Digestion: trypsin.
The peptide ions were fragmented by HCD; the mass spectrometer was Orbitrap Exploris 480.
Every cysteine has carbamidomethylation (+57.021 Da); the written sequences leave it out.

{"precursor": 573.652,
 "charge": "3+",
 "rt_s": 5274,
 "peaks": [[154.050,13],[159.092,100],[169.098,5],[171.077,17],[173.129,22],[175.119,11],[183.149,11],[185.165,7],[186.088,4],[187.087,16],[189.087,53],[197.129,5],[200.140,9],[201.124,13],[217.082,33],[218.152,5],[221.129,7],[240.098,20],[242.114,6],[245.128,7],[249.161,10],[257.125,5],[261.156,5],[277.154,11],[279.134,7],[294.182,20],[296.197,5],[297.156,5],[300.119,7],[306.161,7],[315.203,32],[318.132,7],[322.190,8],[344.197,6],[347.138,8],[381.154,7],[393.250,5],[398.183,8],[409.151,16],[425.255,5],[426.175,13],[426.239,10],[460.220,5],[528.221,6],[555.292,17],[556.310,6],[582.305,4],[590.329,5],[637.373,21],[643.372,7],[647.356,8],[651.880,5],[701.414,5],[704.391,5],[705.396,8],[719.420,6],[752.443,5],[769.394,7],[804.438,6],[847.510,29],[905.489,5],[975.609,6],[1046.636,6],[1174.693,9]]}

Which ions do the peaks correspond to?
294.182 y2 +FK; 393.250 y3 +V; 197.129 y3 2+; 637.373 y5 +PF; 847.510 y7 +PL; 975.609 y8 +K; 1046.636 y9 +A; 1174.693 y11 +GA; 651.880 y12 2+ +Q; 701.414 y13 2+ +V; 217.082 b2 +SE; 318.132 b3 +T; 590.329 b12 2+; 277.154 y2-NH3; 643.372 y12-NH3 2+; 300.119 b3-H2O; 528.221 b5-NH3; 704.391 b14-H2O 2+; 189.087 a2; 257.125 internal-QGA; 344.197 internal-PFV

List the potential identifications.
SETVQGAAKPLPFVFK (99%)

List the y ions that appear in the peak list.
y2, y3, y5, y7, y8, y9, y11, y12 and y13.

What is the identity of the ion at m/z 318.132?
m/z 318.132 is identified as b3, representing the first 3 residues (SET), charge 1+.

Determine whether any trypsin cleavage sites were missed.
No.